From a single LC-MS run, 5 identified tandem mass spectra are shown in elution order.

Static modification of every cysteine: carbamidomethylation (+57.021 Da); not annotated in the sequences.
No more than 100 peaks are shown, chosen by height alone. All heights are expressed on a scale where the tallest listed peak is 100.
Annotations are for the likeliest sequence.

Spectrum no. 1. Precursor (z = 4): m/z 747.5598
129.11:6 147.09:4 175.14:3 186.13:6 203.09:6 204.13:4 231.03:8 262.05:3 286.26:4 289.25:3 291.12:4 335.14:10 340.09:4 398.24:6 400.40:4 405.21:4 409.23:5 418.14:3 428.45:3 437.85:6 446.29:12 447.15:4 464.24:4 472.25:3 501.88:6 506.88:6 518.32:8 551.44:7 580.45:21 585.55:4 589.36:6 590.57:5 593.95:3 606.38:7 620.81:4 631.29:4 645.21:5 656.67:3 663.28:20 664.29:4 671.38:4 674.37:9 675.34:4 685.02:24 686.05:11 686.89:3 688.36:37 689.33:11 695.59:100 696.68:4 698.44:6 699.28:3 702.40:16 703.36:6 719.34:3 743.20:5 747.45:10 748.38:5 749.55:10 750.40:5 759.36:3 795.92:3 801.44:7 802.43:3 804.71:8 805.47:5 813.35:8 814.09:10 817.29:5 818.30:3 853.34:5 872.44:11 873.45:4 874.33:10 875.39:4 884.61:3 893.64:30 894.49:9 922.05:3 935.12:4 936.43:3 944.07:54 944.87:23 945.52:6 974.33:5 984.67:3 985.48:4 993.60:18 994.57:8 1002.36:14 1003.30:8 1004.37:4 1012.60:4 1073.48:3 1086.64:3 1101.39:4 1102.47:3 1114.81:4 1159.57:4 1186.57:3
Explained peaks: 129.11 -> a1, 175.14 -> y1, 335.14 -> y2, 446.29 -> b3 or y3-H2O, 464.24 -> y3, 645.21 -> b5-H2O, 663.28 -> b5, 664.29 -> b5 13C, 685.02 -> y11++, 813.35 -> y13++, 817.29 -> b7, 818.30 -> b7 13C, 853.34 -> y6, 874.33 -> b8, 875.39 -> b8 13C, 893.64 -> y14++, 944.07 -> y15++, 993.60 -> y16++, 1002.36 -> b9, 1003.30 -> b9 13C, 1101.39 -> b10, 1102.47 -> b10 13C
Peptide matches:
1. RCECGPGGQVTCQEGAACRPYEECR - confident
Modifications: only the fixed ones | Error: +3.5 ppm

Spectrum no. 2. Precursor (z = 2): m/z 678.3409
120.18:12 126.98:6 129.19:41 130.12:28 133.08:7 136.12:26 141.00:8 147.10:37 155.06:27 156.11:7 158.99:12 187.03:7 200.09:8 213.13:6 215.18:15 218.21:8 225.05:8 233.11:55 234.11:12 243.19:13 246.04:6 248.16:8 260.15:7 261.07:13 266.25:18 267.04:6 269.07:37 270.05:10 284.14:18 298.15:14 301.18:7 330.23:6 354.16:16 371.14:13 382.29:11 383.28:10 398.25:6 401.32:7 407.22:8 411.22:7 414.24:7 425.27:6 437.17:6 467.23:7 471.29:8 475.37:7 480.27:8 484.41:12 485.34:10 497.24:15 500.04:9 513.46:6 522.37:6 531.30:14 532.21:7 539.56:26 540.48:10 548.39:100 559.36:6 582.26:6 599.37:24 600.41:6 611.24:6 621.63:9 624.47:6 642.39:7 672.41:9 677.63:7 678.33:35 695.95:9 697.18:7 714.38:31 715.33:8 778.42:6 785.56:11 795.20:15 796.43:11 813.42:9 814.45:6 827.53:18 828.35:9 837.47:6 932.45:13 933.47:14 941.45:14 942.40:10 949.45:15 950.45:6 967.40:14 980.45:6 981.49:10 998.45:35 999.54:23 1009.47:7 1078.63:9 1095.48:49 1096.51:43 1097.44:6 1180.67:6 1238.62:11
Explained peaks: 120.18 -> imm F, 129.19 -> y1-H2O, 147.10 -> y1, 233.11 -> a2, 243.19 -> b2-H2O, 261.07 -> b2, 266.25 -> y2-H2O, 284.14 -> y2, 330.23 -> a3, 354.16 -> y3-NH3, 371.14 -> y3, 398.25 -> b4-NH3, 414.24 -> y7++, 467.23 -> y4-H2O, 471.29 -> y8++, 548.39 -> y10++, 582.26 -> y5-NH3, 599.37 -> y5, 600.41 -> y5 13C, 624.47 -> b6-H2O, 642.39 -> b6, 714.38 -> y6, 715.33 -> y6 13C, 827.53 -> y7, 828.35 -> y7 13C, 941.45 -> y8, 942.40 -> y8 13C, 967.40 -> b9-H2O, 980.45 -> y9-H2O, 998.45 -> y9, 999.54 -> y9 13C, 1095.48 -> y10
Peptide matches:
1. IFPGNLDNNSHK - confident
Modifications: none | Error: +3.2 ppm

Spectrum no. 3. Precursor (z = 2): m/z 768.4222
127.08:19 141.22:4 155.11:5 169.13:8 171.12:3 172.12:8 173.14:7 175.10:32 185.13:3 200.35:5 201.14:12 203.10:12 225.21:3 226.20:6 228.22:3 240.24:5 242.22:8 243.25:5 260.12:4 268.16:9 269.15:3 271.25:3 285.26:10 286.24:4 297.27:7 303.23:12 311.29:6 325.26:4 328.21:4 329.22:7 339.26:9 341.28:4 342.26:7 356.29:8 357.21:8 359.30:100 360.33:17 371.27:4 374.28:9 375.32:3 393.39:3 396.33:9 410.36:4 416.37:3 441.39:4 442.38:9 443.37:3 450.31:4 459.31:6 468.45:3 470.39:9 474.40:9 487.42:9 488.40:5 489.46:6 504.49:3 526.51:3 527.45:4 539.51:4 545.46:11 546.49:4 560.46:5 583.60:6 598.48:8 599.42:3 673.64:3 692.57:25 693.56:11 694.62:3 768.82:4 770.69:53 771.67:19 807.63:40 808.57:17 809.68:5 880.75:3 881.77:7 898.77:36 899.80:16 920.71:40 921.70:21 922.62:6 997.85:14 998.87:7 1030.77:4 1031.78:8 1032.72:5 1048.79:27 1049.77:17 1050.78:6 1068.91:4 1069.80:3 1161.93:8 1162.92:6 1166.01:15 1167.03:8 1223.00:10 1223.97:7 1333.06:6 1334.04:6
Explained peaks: 175.10 -> y1, 201.14 -> b2, 285.26 -> y2-H2O, 303.23 -> y2, 468.45 -> b5, 489.46 -> y3, 539.51 -> b6, 560.46 -> y4, 673.64 -> y5, 770.69 -> y6, 771.67 -> y6 13C, 881.77 -> y7-NH3, 898.77 -> y7, 899.80 -> y7 13C, 997.85 -> y8, 998.87 -> y8 13C, 1030.77 -> b11-NH3, 1068.91 -> y9, 1069.80 -> y9 13C, 1166.01 -> y10, 1167.03 -> y10 13C, 1223.00 -> y11, 1223.97 -> y11 13C
Peptide matches:
1. AELGPAVQPLAWQR - confident
Modifications: none | Error: +2.8 ppm | Organism: Sus scrofa

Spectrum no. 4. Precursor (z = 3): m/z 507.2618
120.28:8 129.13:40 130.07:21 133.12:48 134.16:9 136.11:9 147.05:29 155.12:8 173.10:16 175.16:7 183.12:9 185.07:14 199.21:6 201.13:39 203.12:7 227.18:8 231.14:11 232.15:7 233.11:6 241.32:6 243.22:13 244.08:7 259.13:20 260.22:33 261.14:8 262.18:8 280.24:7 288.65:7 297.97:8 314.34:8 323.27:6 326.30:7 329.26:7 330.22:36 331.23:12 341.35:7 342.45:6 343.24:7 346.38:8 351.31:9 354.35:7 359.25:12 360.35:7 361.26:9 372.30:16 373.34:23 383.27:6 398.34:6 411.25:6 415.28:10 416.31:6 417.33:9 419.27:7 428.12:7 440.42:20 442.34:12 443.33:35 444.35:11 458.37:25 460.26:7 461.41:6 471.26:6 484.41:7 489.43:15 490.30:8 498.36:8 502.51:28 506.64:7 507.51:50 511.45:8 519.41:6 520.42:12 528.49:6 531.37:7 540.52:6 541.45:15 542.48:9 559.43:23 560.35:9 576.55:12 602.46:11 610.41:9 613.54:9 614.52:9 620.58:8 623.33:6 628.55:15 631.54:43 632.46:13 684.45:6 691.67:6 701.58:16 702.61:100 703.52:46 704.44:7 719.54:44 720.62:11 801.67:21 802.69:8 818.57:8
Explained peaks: 129.13 -> y1-H2O, 231.14 -> b2, 260.22 -> y2, 359.25 -> b3, 373.34 -> y3, 440.42 -> b4-H2O, 458.37 -> b4, 502.51 -> y4, 541.45 -> b5-H2O, 559.43 -> b5, 560.35 -> b5 13C, 613.54 -> y5-H2O, 614.52 -> y5-NH3, 631.54 -> y5, 632.46 -> y5 13C, 702.61 -> y6, 703.52 -> y6 13C, 719.54 -> b6, 720.62 -> b6 13C, 801.67 -> y7, 802.69 -> y7 13C, 818.57 -> b7
Peptide matches:
1. DDKVTCVAEELLK - confident
Modifications: only the fixed ones | Error: +2.4 ppm

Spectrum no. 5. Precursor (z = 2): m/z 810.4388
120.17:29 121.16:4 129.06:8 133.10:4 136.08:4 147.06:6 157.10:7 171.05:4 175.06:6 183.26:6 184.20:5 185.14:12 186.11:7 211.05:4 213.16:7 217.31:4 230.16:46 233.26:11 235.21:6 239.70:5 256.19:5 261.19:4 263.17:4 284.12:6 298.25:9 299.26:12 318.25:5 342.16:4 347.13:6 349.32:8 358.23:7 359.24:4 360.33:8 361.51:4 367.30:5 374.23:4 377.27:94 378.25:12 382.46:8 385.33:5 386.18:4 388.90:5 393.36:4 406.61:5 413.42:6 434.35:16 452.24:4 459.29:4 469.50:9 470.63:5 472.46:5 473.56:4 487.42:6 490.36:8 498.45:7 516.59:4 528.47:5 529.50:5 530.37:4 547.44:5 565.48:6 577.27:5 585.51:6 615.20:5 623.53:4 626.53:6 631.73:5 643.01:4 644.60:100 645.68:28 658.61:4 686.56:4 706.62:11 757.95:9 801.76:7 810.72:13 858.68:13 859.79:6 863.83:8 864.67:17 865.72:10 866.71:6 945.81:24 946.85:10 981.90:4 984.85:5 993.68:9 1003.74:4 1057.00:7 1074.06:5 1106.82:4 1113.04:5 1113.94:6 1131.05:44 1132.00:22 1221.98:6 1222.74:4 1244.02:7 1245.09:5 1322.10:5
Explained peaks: 120.17 -> imm F, 213.16 -> b2-NH3, 230.16 -> b2, 349.32 -> a3, 360.33 -> b3-NH3, 377.27 -> b3, 378.25 -> b3 13C, 434.35 -> y4, 472.46 -> b4-H2O, 490.36 -> b4, 626.53 -> y6-H2O, 644.60 -> y6, 645.68 -> y6 13C, 858.68 -> y8, 859.79 -> y8 13C, 945.81 -> y9, 946.85 -> y9 13C, 1131.05 -> y11, 1132.00 -> y11 13C
Peptide matches:
1. NDFIGQSTIPLSSLK - confident
Modifications: none | Error: +4.0 ppm

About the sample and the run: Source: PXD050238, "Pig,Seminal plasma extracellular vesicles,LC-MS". Organism: Sus scrofa domesticus. Proteomics of seminal plasma extracellular vesicles from boars with extremely high or low sperm motility, to find protein biomarkers related to sperm motility. Twelve boars were studied, six per motility group. Sample conditions: strain: Yorkshire; material: seminal plasma extracellular vesicles; extract: ultracentrifugation-isolated vesicles, urea lysis, FASP trypsin digest. The peptides result from digestion with trypsin. Fragmentation was carried out by HCD, with Orbitrap Fusion as the instrument. Low-resolution MS/MS; allow 0.5 m/z on fragment masses.